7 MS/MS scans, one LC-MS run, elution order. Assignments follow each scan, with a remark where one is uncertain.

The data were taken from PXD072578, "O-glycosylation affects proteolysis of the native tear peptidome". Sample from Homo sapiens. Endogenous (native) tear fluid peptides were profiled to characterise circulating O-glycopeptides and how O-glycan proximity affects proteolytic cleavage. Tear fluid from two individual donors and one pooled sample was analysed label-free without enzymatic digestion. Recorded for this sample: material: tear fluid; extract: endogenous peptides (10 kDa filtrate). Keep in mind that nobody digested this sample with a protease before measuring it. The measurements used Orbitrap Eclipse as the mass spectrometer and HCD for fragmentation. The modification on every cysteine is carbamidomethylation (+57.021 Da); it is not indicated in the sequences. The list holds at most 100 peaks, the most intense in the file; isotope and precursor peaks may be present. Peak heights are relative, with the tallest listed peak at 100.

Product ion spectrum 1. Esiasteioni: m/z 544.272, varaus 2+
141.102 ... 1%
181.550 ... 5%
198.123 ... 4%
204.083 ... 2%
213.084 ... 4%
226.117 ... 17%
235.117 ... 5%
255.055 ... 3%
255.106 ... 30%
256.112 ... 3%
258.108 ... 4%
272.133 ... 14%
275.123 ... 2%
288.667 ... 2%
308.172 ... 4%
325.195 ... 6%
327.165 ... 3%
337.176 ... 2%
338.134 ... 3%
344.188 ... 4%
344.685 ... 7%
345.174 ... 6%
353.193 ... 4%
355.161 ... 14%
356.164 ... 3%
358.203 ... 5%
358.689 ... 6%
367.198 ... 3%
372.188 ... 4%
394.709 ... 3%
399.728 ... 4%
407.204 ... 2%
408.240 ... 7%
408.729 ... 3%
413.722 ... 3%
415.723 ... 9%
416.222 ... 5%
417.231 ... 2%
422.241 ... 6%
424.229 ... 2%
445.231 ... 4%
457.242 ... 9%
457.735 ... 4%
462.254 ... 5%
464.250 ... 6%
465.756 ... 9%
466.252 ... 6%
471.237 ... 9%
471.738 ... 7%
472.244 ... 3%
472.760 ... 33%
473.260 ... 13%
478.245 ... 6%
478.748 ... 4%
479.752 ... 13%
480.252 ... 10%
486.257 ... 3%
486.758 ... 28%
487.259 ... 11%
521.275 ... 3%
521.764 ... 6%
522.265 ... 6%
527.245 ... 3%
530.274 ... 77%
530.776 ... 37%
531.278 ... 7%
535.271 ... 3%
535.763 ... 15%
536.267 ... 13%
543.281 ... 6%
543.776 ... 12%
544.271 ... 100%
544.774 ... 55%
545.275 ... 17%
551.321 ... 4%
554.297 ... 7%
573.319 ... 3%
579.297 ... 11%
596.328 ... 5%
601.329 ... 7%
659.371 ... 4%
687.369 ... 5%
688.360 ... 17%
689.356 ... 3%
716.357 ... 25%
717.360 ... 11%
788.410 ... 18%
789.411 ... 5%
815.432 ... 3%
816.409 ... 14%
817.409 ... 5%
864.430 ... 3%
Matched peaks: none
Best match: unassigned

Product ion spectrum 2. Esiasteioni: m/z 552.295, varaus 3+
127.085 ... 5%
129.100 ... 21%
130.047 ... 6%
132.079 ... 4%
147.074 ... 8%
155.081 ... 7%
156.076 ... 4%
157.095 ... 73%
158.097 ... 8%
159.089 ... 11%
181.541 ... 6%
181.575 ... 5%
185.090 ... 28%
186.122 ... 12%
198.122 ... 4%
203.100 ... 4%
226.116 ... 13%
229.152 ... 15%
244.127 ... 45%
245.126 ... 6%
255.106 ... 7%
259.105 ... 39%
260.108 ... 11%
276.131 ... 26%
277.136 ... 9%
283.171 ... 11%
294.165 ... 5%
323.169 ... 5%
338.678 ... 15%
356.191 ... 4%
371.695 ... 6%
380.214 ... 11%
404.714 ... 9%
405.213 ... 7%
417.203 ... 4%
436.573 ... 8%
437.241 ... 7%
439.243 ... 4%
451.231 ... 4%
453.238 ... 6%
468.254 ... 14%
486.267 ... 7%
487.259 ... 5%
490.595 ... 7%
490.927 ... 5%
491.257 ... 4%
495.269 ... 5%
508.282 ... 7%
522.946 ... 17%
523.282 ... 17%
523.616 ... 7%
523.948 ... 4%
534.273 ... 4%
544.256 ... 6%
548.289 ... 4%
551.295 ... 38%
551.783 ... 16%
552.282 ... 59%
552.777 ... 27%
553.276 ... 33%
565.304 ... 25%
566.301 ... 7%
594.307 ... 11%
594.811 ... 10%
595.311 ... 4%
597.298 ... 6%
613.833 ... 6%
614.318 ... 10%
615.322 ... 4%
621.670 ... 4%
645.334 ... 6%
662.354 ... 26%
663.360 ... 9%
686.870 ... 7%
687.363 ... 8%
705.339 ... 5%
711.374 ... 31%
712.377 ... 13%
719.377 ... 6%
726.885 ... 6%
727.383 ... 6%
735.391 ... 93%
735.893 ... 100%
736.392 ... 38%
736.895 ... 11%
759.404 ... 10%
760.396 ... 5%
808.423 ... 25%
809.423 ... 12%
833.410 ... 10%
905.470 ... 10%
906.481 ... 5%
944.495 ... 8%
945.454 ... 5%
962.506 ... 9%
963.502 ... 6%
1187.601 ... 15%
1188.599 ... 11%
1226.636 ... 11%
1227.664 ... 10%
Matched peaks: none
Best match: unknown

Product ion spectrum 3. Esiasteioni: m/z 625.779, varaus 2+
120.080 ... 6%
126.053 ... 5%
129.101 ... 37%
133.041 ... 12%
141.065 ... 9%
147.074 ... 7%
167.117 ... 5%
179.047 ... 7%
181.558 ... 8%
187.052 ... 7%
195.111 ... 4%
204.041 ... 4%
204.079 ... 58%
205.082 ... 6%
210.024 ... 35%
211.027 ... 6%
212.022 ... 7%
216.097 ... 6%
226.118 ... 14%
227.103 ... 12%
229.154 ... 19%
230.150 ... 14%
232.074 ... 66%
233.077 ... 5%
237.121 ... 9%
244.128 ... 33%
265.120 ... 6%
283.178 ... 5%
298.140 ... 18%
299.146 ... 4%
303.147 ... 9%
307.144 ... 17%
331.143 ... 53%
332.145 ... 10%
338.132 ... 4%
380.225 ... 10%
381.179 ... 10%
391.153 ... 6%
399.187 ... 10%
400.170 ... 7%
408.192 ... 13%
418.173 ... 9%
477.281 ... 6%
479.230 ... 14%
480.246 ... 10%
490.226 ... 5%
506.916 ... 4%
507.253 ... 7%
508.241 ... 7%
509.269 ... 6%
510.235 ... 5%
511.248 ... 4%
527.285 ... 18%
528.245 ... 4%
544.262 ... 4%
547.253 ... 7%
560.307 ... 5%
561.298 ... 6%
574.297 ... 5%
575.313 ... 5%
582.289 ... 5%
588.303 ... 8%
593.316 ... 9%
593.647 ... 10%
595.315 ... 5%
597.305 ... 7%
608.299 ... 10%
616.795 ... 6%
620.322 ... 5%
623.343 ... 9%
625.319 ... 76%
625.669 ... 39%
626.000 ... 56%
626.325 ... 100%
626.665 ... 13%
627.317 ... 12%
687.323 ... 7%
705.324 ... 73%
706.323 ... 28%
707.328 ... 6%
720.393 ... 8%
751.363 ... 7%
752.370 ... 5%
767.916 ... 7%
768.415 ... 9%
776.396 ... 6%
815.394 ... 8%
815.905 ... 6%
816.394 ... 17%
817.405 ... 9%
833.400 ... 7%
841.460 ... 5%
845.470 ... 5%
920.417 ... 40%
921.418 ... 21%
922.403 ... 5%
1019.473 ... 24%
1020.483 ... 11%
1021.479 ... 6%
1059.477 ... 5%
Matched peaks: 179.047 [y1], 307.144 [y2], 408.192 [y3], 479.230 [y4], 705.324 [y6], 920.417 [y8], 1019.473 [y9], 510.235 [y9 2+], 232.074 [b2], 331.143 [b3], 418.173 [b4], 687.323 [y6-H2O], 400.170 [b4-H2O], 528.245 [b10-NH3 2+], 133.041 [a1], 204.079 [a2], 303.147 [a3], 216.097 [int. SQ], 226.118 [int. QP], 227.103 [int. PE], 230.150 [int. TK], 298.140 [int. PEA], 399.187 [int. PEAT], 527.285 [int. PEATK], 205.082 [a2 M+1], 233.077 [b2 M+1], 299.146 [int. PEA M+1], 332.145 [b3 M+1], 706.323 [y6 M+1], 707.328 [y6 M+2], 921.418 [y8 M+1], 1020.483 [y9 M+1], 1021.479 [y9 M+2]
Best match: CAVSQPEATKC (98%)

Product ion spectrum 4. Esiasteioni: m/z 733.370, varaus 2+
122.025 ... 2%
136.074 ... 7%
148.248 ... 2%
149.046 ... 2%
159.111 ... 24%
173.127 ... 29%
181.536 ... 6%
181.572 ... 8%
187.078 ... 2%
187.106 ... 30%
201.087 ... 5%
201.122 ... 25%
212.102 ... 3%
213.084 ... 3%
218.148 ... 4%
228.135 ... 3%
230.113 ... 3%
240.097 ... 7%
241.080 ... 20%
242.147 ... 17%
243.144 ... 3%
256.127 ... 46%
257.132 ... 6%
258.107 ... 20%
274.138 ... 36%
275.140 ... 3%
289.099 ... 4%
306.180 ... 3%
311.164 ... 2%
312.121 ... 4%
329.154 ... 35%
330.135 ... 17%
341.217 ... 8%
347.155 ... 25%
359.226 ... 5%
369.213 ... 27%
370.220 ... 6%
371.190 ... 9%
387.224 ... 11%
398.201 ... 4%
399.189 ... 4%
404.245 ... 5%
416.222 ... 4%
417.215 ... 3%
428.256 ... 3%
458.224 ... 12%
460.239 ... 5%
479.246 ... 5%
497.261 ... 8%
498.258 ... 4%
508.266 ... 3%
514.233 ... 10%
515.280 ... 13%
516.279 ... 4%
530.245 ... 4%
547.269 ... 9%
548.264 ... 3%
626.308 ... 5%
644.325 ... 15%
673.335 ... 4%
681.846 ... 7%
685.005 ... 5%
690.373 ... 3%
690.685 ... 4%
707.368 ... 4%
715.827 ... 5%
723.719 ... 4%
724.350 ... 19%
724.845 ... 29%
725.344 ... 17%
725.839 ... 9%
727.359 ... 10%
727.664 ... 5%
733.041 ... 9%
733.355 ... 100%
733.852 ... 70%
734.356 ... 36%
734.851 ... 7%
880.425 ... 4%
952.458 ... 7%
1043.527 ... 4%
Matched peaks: 187.106 [y2], 274.138 [y3], 371.190 [y4], 458.224 [y5], 644.325 [y7], 256.127 [b3], 626.308 [y7-H2O], 727.359 [y8-H2O], 228.135 [a3], 257.132 [b3 M+1], 275.140 [y3 M+1]
Best match: ASPARHTTSVSPSPA (35%)

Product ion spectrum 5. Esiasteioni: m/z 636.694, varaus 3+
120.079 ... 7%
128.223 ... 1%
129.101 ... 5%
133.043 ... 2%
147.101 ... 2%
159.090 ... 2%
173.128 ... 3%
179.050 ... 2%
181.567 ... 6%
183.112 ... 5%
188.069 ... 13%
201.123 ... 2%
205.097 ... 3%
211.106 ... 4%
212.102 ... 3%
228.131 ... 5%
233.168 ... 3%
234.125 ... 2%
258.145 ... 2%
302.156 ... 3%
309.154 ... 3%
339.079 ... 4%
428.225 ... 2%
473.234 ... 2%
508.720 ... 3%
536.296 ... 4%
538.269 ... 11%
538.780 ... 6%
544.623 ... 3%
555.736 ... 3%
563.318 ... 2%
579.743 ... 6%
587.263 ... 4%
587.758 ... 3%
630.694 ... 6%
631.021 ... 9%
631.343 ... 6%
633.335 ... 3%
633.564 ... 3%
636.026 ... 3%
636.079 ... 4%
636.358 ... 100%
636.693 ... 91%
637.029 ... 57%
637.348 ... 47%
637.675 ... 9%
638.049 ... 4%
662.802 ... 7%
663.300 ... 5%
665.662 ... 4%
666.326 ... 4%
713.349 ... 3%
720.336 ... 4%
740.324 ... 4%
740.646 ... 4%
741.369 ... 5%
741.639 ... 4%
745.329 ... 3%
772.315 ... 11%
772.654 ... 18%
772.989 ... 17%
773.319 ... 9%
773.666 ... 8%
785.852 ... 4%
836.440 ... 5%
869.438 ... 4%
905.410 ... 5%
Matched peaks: none
Best match: no confident match

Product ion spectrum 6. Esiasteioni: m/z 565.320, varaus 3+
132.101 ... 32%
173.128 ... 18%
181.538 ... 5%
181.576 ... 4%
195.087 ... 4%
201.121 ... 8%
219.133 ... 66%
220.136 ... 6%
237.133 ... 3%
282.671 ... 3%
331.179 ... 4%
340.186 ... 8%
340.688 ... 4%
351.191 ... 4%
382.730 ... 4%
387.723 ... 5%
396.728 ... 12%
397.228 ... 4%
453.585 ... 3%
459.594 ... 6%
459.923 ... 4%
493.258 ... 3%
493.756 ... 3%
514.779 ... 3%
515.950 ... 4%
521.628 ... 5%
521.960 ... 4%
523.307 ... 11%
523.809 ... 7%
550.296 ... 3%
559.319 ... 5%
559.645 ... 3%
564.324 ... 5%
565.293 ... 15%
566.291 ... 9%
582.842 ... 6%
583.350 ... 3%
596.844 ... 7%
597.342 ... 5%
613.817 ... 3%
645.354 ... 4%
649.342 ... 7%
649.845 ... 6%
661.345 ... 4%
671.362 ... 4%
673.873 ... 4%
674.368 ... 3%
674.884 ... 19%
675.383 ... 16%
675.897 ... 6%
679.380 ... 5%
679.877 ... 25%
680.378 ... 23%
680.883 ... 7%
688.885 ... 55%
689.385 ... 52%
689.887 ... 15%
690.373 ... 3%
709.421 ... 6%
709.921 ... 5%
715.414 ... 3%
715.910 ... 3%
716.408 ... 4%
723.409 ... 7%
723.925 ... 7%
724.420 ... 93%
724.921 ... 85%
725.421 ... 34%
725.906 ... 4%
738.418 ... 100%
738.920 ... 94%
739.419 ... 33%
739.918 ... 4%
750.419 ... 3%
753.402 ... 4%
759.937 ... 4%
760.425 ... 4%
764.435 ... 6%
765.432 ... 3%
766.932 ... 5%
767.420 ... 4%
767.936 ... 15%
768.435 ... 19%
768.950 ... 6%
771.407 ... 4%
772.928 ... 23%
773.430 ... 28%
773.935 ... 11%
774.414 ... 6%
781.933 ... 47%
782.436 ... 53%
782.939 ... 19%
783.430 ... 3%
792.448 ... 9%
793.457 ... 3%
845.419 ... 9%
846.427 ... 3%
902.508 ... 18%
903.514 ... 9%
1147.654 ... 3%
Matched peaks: 132.101 [y1], 219.133 [y2], 902.508 [y8], 195.087 [b2], 351.191 [b3], 340.186 [b6 2+], 792.448 [b7], 396.728 [b7 2+], 523.307 [b9 2+], 596.844 [b10 2+], 645.354 [b11 2+], 688.885 [b12 2+], 738.418 [b13 2+], 781.933 [b14 2+], 201.121 [y2-H2O], 661.345 [b6-H2O], 331.179 [b6-H2O 2+], 387.723 [b7-H2O 2+], 679.877 [b12-H2O 2+], 772.928 [b14-H2O 2+], 773.430 [b14-NH3 2+], 559.319 [precursor-H2O 3+], 559.645 [precursor-NH3 3+], 220.136 [y2 M+1], 340.688 [b6 2+ M+1], 397.228 [b7 2+ M+1], 523.809 [b9 2+ M+1], 597.342 [b10 2+ M+1], 680.378 [b12-H2O 2+ M+1], 680.883 [b12-H2O 2+ M+2], 689.385 [b12 2+ M+1], 689.887 [b12 2+ M+2], 738.920 [b13 2+ M+1], 739.419 [b13 2+ M+2], 739.918 [b13 2+ M+3], 773.935 [b14-NH3 2+ M+1], 782.436 [b14 2+ M+1], 782.939 [b14 2+ M+2], 793.457 [b7 M+1], 903.514 [y8 M+1]
Best match: GHRQLSLPRFPSVSL (99%)

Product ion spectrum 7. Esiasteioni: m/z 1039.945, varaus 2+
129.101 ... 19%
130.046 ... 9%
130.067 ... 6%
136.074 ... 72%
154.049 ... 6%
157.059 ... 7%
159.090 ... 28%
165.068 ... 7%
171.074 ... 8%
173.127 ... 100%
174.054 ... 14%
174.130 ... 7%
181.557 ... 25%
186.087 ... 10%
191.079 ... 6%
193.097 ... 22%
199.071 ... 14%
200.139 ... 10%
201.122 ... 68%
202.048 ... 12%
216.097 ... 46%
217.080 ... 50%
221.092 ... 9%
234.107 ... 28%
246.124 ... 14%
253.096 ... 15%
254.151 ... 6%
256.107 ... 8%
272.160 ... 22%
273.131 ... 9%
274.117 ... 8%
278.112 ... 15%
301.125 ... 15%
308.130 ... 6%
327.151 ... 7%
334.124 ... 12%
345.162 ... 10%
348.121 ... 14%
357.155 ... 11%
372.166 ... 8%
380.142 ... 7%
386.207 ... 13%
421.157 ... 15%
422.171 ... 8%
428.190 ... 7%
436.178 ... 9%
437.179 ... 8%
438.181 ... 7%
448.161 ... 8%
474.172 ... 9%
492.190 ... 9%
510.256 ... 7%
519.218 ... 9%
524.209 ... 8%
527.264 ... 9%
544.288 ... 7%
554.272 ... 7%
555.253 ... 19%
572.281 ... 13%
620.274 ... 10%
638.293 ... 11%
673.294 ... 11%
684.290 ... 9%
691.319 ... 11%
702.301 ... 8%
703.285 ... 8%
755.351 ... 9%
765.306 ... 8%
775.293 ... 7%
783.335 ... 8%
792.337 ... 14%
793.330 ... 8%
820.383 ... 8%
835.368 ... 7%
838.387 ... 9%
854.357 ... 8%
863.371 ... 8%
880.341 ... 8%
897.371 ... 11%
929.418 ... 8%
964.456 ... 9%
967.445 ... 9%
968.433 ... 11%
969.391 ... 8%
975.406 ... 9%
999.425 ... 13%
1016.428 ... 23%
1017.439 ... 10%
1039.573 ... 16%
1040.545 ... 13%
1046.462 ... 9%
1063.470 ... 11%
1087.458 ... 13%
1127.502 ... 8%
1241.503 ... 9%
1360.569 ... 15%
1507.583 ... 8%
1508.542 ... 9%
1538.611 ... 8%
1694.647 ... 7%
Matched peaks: none
Best match: no peptide assigned